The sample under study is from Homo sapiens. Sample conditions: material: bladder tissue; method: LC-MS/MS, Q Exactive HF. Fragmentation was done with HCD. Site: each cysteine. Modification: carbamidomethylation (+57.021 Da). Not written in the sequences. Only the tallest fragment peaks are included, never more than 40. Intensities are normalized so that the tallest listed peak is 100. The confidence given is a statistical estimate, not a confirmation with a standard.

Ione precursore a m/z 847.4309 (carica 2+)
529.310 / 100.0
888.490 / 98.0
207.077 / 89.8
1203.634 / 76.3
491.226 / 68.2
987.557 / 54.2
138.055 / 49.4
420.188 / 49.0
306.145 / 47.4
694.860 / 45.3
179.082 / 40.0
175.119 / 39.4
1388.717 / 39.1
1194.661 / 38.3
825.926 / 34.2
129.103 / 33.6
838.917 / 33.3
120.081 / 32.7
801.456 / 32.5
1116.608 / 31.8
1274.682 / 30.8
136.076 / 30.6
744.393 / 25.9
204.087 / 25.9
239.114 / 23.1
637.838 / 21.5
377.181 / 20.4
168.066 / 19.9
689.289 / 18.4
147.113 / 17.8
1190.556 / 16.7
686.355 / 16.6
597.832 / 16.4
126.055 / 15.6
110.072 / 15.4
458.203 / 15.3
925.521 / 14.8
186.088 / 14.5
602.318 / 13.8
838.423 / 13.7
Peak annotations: 175.119 -> y1 +R | 529.310 -> y5 | 801.456 -> y8 +SGK | 888.490 -> y9 +S | 987.557 -> y10 +V | 1116.608 -> y11 +E | 1203.634 -> y12 +S | 602.318 -> y12++ | 1274.682 -> y13 +A | 637.838 -> y13++ | 1388.717 -> y14 +N | 694.860 -> y14++ | 744.393 -> y15++ +V | 207.077 -> b1 +(carb)-Y | 306.145 -> b2 +V | 420.188 -> b3 +N | 491.226 -> b4 +A | 686.355 -> y14-NH3++ | 689.289 -> b6-H2O | 179.082 -> a1 | 838.423 -> parent-H2O++ | 838.917 -> parent-NH3++ | 186.088 -> NA internal | 136.076 -> Imm-Y
Candidate: (carb)-YVNASEVSSGKPVSAR [0.99]
Mods: carbamylation on the N-terminus | Formula: C71H116N22O26 | Bonds covered: 10 of 15 | Protein's organism: Homo sapiens | Order not shown by the fragments: S9-K11, P12-A15